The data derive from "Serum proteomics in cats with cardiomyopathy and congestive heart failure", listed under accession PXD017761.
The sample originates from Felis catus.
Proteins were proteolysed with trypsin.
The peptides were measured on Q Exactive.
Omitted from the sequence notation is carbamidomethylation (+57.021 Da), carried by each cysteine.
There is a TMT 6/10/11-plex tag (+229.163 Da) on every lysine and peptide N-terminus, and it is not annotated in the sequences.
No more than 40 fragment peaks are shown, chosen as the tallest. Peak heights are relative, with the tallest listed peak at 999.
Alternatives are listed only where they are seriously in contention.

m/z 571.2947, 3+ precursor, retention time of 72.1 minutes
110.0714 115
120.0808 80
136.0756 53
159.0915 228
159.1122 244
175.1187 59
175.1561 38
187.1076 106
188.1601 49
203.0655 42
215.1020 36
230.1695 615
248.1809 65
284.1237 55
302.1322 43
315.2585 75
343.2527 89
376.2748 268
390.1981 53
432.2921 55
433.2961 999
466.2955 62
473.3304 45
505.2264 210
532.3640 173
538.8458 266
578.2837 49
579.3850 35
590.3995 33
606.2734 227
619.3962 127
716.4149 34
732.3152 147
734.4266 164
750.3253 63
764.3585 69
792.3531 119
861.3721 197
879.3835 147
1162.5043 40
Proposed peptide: CDTWSVN[Deamidated]SVGK - 99%
Molecular formula: C68[13C]8H120N16[15N]2O24S
Calculated mass: 1710.8653 Da
Error: -1.7 ppm
Explained intensity: 76%
Bonds covered: 10 of 10
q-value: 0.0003
Organism: Felis catus
Observed mass: 1710.862 Da
What each peak is: y1 (376.27), y2 (433.30), y3 (532.36), y4 (619.40), y5 (734.43), b1 (390.20), b2 (505.23), b3 (606.27), b4 (792.35), b5 (879.38), y5-H2O (716.41), b5-H2O (861.37), b8-H2O (1162.50), a3 (578.28), a4 (764.36), int(SV-CO) (159.11), int(SV) (187.11), int(N[Deamidated]S) (203.07), int(VN[Deamidated]) (215.10), int(SVN[Deamidated]-H2O) (284.12), int(SVN[Deamidated]) (302.13), immonium W (159.09), whole tag (230.17)